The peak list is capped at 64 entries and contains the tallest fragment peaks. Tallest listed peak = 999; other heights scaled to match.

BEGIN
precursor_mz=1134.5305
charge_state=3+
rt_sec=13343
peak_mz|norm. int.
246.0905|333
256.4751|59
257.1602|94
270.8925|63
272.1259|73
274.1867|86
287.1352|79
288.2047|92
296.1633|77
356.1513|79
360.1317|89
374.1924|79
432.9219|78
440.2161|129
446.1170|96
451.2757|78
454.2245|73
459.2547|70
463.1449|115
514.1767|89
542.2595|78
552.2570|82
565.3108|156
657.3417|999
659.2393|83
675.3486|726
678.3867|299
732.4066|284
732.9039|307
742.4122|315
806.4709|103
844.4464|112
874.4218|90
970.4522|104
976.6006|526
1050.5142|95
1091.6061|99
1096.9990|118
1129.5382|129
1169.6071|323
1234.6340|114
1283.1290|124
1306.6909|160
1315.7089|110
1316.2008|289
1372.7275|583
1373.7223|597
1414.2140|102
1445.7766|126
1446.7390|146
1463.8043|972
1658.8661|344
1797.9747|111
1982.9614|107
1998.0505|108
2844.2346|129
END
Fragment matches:
246.0905	MGG internal
288.2047	y2
360.1317	MGGN internal
446.1170	b3-H2O
565.3108	y4
678.3867	y5
732.4066	y13(2+)
732.9039	y13(2+) iso1
976.6006	y8
1091.6061	y9
1283.1290	y24(2+)
1445.7766	y13-H2O
1463.8043	y13
Shortlist:
#1 (ac)-M(ox)NC(cam)IEMGGNPLENSGFEPGAFDGLKLNYLR (prob. 0.30)
#2 (ac)-MNC(cam)IEM(ox)GGNPLENSGFEPGAFDGLKLNYLR (prob. 0.30)

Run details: The material is from Homo sapiens. The peptide ions were fragmented by HCD.